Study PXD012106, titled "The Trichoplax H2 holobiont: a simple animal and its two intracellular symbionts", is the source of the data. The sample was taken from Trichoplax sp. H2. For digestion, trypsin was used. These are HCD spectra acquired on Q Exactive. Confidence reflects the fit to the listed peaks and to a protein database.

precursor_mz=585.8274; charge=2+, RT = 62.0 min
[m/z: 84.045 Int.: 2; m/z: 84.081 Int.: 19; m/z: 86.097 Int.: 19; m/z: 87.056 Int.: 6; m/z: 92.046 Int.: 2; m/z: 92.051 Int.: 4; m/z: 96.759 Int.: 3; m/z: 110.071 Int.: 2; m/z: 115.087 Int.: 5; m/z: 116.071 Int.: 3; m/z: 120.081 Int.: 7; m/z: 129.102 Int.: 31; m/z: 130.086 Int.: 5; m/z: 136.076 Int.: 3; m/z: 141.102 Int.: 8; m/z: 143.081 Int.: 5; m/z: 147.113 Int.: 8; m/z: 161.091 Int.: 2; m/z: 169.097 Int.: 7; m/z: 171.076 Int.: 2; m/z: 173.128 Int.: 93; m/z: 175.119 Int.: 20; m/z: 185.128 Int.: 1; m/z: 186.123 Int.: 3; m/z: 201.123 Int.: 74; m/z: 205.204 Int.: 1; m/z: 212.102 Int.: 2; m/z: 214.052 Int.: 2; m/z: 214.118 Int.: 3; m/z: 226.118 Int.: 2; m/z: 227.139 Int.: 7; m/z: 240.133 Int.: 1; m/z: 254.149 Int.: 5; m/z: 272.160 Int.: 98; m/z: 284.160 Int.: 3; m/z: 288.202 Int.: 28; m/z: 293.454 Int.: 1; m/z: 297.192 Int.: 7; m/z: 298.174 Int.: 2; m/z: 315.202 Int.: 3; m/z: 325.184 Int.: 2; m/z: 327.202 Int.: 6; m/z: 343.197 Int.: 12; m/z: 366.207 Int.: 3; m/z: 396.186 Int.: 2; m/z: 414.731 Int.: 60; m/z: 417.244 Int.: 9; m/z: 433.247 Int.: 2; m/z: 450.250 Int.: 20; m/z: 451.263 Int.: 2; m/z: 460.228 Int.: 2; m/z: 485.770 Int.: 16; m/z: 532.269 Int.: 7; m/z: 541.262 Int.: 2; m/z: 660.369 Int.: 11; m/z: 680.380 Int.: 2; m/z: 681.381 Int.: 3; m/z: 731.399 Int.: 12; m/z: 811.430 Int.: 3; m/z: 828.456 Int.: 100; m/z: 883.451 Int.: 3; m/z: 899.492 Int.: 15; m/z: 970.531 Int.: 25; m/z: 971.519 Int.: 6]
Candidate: KVDNITPDLR - moderate, 70%; else something else - very weak, 30%
Marked peaks: y1+ 175.119, y2+ 288.202, y7+ 828.456, y7++ 414.731, b3+ 343.197, b8+ 883.451, y7-NH3+ 811.430, b3-H2O+ 325.184, a3+ 315.202, imm. K-NH3 84.081, imm. L/I 86.097, imm. N 87.056